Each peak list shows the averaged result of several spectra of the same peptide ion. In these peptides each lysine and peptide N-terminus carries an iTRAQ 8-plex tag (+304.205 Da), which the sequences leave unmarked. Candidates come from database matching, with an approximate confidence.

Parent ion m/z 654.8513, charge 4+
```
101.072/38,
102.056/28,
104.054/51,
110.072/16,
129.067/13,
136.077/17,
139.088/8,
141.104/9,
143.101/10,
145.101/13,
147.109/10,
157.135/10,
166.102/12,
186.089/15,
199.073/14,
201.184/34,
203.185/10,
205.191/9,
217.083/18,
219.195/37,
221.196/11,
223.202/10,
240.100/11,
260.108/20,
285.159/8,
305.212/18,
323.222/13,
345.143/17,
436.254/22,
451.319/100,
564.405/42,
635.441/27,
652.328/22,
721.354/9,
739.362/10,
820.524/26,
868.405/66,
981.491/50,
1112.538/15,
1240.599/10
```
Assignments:
Imm-Q: 101.072
Imm-E: 102.056
Imm-M: 104.054
internal GQ: 186.089
internal TD-H2O: 199.073
internal TD: 217.083
internal MQ: 260.108
internal QVG: 285.159
cleaved tag: 305.212
internal SEQ: 345.143
b1+: 436.254
y1+: 451.319
y2+: 564.405
y3+: 635.441
b3+: 652.328
b4-H2O+: 721.354
b4+: 739.362
y5+: 820.524
b5+: 868.405
b6+: 981.491
b7+: 1112.538
b8+: 1240.599
Possible identities: {"MTDSELMQLSEQVGQALK": "secure"}
Modified residues: only the fixed ones
Explained intensity: 71%
Protein's organism: Escherichia coli
Order not fixed by the main ion series: T2-D3, L9-V13, G14-Q15

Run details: Source species: Escherichia coli. These are HCD spectra.